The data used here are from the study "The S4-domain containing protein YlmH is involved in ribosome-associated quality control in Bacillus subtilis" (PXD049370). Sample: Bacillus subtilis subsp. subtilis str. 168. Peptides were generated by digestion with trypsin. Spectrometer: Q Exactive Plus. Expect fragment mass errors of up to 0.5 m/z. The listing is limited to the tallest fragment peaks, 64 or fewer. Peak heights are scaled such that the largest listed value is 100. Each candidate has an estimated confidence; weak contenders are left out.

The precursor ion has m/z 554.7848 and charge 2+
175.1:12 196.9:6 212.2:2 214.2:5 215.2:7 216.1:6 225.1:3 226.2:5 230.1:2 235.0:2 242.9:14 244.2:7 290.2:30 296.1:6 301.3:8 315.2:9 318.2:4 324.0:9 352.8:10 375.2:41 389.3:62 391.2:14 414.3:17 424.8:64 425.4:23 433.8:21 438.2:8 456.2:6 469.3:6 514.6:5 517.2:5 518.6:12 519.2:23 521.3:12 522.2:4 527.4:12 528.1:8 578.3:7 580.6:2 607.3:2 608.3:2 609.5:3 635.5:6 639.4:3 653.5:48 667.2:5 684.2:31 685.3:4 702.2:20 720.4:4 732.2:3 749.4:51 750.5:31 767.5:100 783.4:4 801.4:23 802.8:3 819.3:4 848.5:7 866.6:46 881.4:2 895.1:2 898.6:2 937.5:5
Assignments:
- 175.1: y1
- 215.2: a2
- 225.1: b2-H2O
- 290.2: y2
- 389.3: y3
- 433.8: y7++
- 456.2: b4
- 635.5: y5-H2O
- 653.5: y5
- 720.4: b6
- 767.5: y6
- 848.5: y7-H2O
- 866.6: y7
Shortlist: {"EIVNTYVDR": 0.99}
Modifications: none
Formula: C48H77N13O17
Calculated monoisotopic mass: 1107.5560 Da
Mass error: -0.9 ppm
Explained intensity: 39%
Bonds covered: 6 of 8
Taxon: Bacillus subtilis